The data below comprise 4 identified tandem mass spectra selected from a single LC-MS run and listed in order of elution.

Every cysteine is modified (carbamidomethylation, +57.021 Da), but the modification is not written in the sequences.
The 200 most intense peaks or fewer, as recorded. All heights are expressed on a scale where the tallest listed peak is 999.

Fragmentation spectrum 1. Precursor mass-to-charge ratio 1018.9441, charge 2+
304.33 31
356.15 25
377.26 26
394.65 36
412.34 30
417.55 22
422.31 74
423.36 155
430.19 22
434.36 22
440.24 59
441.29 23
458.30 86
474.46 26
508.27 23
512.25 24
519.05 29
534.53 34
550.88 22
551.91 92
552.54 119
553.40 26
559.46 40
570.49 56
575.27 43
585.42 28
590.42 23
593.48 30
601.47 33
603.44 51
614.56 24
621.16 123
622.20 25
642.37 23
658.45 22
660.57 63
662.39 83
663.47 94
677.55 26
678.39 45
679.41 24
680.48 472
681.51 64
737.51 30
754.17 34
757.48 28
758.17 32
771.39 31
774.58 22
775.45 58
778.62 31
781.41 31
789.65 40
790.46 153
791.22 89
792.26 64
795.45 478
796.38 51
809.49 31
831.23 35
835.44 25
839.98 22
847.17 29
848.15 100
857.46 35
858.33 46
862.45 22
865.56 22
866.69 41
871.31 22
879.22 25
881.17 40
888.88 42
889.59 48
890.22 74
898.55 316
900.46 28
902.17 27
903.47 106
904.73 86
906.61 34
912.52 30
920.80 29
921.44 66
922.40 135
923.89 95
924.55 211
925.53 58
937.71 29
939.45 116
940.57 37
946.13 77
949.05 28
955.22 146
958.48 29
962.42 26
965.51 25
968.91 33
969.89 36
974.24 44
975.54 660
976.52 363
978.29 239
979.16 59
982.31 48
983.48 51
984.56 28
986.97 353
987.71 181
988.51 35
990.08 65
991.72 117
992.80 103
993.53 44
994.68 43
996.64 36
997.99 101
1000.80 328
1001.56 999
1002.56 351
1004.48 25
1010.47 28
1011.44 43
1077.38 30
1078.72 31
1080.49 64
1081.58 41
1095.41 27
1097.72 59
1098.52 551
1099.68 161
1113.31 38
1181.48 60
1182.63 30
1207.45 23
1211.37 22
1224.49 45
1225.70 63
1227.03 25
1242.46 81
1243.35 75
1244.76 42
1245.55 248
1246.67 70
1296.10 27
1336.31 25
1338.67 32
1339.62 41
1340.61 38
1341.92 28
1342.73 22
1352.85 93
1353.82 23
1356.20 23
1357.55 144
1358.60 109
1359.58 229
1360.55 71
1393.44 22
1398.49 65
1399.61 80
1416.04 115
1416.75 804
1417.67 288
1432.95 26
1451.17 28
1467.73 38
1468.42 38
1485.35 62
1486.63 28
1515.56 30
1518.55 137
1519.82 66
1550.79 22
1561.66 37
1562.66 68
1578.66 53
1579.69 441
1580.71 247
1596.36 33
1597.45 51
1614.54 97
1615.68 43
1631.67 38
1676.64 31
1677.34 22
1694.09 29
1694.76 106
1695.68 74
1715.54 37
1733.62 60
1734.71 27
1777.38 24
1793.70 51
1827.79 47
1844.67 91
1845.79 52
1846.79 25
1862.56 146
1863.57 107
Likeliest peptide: AGITDYGNM(+15.99)SSEDQELER(+6.02) 99%
Formula: C75[13C]6H127N23O36S
Mass error: +0.0 ppm
Bond coverage: 14 of 17
Measured neutral mass: 2035.874 Da
Residues the ladder does not order: A1-G2, L16-R18
Explained peaks:
ion	m/z
y3	423.36
b5-H2O	440.24
b5-H2O iso1	441.29
b5	458.30
y4	552.54
y4 iso1	553.40
y5-H2O	662.39
y5-NH3	663.47
b7	678.39
b7 iso1	679.41
y5 or y11++	680.48
b8-NH3	775.45
y13++	790.46
y6	795.45
y6 iso1	796.38
y14++	848.15
y15++	898.55
b9-H2O	921.44
b9-NH3	922.40
y7	924.55
y7 iso1	925.53
b9	939.45
b9 iso1	940.57
y16++	955.22
y8-H2O	993.53
y8	1011.44
y9-H2O	1080.49
y9	1098.52
y9 iso1	1099.68
b12-H2O	1224.49
b12	1242.46
b12 iso1	1243.35
y10	1245.55
y10 iso1	1246.67
b13-H2O	1339.62
b13	1357.55
b13 iso1	1358.60
y11	1359.58
y11 iso1	1360.55
y12-NH3	1399.61
y12	1416.75
y12 iso1	1417.67
y13-H2O	1561.66
y13-NH3	1562.66
y13	1579.69
y13 iso1	1580.71
b15	1614.54
b15 iso1	1615.68
y14	1694.76
y14 iso1	1695.68

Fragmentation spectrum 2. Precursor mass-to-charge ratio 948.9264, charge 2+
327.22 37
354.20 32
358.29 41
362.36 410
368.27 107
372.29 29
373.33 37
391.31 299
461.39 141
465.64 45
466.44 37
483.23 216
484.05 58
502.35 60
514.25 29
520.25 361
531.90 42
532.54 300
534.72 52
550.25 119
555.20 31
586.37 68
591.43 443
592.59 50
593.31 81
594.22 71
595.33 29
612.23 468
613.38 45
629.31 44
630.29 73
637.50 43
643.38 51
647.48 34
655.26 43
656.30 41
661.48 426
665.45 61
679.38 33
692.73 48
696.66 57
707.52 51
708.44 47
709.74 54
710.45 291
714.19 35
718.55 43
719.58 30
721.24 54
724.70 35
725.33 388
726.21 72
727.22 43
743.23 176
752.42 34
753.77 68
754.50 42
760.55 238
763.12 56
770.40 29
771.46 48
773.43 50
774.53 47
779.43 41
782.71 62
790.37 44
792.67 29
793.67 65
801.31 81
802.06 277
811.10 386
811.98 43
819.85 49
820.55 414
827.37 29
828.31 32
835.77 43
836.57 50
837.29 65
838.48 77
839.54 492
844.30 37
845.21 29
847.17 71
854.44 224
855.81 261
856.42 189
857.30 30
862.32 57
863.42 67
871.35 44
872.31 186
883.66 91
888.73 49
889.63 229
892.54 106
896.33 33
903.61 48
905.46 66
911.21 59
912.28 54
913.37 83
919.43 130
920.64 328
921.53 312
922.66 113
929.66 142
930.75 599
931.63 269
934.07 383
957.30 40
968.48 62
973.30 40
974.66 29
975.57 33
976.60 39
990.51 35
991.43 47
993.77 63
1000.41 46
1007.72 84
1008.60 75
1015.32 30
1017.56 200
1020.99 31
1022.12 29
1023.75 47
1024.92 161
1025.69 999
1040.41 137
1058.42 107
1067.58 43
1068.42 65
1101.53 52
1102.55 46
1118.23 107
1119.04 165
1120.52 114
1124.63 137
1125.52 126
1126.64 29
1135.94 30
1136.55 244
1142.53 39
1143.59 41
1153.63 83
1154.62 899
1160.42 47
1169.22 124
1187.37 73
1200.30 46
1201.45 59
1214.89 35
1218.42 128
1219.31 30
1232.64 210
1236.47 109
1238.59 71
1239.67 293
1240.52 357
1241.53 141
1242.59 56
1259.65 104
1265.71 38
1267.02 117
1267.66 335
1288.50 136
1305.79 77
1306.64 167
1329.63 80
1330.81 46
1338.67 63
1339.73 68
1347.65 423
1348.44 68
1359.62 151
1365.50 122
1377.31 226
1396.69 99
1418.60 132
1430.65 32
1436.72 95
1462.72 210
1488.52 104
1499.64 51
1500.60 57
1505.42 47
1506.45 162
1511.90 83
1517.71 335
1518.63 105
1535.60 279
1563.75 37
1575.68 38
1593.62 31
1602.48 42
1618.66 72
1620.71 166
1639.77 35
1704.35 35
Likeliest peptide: EQQDEIEGEELAESER(+6.02) 99%
Formula: C69[13C]6H119N21O36
Mass error: +2.9 ppm
Bond coverage: 9 of 15
Measured neutral mass: 1895.838 Da
Residues the ladder does not order: E1-Q2, L11-R16
Explained peaks:
ion	m/z
a3	358.29
b3-H2O	368.27
b4-H2O	483.23
b4-H2O iso1	484.05
b5-H2O	612.23
b5	630.29
y6	710.45
b6-H2O	725.33
b6-H2O iso1	726.21
y14++	820.55
y7	839.54
b7-H2O	854.44
b7	872.31
y8	968.48
y9	1025.69
b9-H2O	1040.41
b9	1058.42
y10-H2O	1136.55
y10	1154.62
y11	1267.66
y12	1396.69
y13	1511.90
y14	1639.77

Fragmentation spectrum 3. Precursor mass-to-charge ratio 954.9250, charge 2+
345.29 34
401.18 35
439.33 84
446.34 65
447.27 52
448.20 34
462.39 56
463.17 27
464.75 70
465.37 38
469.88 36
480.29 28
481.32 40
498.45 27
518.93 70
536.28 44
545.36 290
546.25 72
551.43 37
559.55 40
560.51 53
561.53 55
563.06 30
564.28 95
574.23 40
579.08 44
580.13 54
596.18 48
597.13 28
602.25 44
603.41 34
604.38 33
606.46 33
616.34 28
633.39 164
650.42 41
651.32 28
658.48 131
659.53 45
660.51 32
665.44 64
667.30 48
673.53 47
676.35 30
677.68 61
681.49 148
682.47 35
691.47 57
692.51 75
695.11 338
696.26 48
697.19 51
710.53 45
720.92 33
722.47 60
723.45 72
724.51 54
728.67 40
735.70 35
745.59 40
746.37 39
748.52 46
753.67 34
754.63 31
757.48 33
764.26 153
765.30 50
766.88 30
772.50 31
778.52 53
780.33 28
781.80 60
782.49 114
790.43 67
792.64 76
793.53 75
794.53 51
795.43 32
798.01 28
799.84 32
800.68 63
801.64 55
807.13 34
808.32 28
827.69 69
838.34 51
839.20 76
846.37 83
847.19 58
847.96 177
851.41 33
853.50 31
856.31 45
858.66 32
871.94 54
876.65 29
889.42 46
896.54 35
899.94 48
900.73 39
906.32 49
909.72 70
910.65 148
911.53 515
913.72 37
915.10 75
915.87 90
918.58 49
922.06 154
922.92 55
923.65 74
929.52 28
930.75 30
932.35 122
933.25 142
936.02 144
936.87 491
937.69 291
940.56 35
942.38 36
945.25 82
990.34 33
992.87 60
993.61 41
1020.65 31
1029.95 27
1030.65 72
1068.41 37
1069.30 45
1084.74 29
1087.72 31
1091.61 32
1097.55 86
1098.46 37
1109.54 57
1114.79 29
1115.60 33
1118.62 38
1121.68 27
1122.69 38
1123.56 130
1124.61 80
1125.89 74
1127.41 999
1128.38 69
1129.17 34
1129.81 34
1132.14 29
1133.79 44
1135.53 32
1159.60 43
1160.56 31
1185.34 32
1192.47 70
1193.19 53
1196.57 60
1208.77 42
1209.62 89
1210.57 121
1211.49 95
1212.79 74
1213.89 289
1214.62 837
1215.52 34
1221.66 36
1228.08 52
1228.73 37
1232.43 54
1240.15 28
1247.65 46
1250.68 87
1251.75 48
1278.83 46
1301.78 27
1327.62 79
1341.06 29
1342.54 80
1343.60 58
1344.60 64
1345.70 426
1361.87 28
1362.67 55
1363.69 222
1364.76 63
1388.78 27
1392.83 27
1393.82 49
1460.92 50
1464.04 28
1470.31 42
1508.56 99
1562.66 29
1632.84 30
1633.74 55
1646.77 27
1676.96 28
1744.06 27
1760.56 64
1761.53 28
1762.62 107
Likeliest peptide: VDWYMSPDDLNQYEK(+6.02) 99%
Formula: C79[13C]6H119N19O29S
Mass error: +0.6 ppm
Bond coverage: 5 of 14
Measured neutral mass: 1907.835 Da
Residues the ladder does not order: V1-D2, P7-K15
Explained peaks:
ion	m/z
b3	401.18
b4	564.28
a5	667.30
b5	695.11
b5 iso1	696.26
b6-H2O	764.26
b6-H2O iso1	765.30
b6 or y6-H2O	782.49
y13++	847.96
y9	1127.41
y9 iso1	1128.38
y10-H2O	1196.57
y10	1214.62
y10 iso1	1215.52
y11-H2O	1327.62
y11	1345.70
y12	1508.56

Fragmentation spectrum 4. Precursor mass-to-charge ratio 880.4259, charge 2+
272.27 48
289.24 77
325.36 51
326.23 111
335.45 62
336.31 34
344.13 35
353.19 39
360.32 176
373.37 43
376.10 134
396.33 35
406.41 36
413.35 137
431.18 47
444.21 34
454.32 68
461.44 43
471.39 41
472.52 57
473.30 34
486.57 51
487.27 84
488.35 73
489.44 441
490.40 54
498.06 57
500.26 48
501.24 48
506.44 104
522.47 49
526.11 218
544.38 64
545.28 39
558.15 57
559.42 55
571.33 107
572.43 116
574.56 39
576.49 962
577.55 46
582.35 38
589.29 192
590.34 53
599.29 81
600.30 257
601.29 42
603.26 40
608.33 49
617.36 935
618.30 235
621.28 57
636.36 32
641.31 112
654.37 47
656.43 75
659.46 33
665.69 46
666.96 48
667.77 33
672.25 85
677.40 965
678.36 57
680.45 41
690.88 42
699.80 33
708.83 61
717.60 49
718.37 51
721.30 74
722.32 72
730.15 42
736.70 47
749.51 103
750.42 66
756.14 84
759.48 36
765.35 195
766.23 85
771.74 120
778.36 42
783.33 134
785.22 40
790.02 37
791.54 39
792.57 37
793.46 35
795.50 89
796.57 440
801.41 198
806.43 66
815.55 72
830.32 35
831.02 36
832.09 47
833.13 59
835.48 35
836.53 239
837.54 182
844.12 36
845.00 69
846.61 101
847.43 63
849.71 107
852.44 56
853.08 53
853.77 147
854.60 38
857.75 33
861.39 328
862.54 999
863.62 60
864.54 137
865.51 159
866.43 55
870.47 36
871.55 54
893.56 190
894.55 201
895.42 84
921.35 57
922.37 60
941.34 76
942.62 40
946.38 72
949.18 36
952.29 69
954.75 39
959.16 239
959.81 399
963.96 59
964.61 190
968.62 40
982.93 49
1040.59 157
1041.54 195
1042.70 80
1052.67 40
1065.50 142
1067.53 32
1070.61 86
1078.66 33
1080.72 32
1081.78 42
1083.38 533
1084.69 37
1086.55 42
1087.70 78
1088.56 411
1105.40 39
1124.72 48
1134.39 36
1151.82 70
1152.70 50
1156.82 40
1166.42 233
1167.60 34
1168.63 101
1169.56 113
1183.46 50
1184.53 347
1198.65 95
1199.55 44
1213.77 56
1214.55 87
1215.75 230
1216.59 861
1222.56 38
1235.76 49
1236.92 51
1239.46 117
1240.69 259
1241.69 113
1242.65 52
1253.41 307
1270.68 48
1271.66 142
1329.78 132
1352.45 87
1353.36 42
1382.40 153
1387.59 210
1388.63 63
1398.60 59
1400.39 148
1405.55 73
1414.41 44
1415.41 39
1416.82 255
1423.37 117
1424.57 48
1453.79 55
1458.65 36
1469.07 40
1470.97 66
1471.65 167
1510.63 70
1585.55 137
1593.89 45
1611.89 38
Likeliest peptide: DDISIQEYLTSEANR(+6.02) 98%
Formula: C67[13C]6H116N20O30
Mass error: +0.3 ppm
Bond coverage: 8 of 14
Measured neutral mass: 1758.837 Da
Residues the ladder does not order: L9-T10, S11-R15
Explained peaks:
ion	m/z
b3-H2O	326.23
b3	344.13
b4-H2O	413.35
b4	431.18
b5	544.38
y5	582.35
b6-H2O	654.37
b6	672.25
y13++	765.35
b7-H2O	783.33
y7	796.57
b7	801.41
y8	959.81
b8	964.61
y9-H2O	1070.61
y9	1088.56
y10-H2O	1198.65
y10	1216.59
y11	1329.78
y12	1416.82

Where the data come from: Species of origin: Saccharomyces cerevisiae. Conditions of this sample: material: mother cells; treatment: alpha-factor synchronization; time: one cell cycle after G1 release; fraction: fraction 1. The protein sample was treated with trypsin for digestion. Source instrument: LTQ Orbitrap. Low-resolution MS/MS; allow 0.5 m/z on fragment masses.